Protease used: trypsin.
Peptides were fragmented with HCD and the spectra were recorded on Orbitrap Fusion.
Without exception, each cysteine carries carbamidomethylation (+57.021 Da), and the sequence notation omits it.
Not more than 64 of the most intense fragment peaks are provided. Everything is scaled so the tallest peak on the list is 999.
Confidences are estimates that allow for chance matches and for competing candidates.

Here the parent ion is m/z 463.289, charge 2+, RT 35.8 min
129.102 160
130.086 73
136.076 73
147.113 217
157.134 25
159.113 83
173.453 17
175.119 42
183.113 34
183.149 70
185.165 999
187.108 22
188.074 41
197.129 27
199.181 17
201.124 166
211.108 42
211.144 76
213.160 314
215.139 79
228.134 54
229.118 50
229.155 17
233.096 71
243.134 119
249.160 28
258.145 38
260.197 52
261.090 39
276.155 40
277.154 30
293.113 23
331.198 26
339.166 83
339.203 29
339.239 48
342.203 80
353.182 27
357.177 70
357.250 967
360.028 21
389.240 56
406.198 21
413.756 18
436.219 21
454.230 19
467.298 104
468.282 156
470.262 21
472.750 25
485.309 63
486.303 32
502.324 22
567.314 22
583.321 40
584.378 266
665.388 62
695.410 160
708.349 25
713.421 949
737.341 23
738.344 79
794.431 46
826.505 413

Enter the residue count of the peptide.
Its length is 8 residues.

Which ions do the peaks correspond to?
147.11 [y1]; 260.20 [y2]; 357.25 [y3]; 485.31 [y4]; 584.38 [y5]; 713.42 [y6]; 826.51 [y7]; 413.76 [y7++]; 213.16 [b2]; 342.20 [b3]; 129.10 [y1-H2O]; 130.09 [y1-NH3]; 339.24 [y3-H2O]; 467.30 [y4-H2O]; 468.28 [y4-NH3]; 695.41 [y6-H2O]; 185.17 [a2]; 183.15 [int(PL-CO)]; 201.12 [int(EV-CO)]; 211.11 [int(EV-H2O)]; 211.14 [int(PL)]; 215.14 [int(LE-CO)]; 228.13 [int(VQ)]; 229.12 [int(EV)]; 243.13 [int(LE)]; 339.17 [int(EVQ-H2O)]; 339.20 [int(QPL)]; 357.18 [int(EVQ)]; 454.23 [int(EVQP)]; 470.26 [int(LEVQ)]

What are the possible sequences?
VLEVQPLK (99%)
Probably co-isolated: MEYIIEK, 2+, precursor 463.24. Ions: 261.09 [b2]; 276.16 [y2]; 389.24 [y3]; 502.32 [y4]; 665.39 [y5]; 794.43 [y6]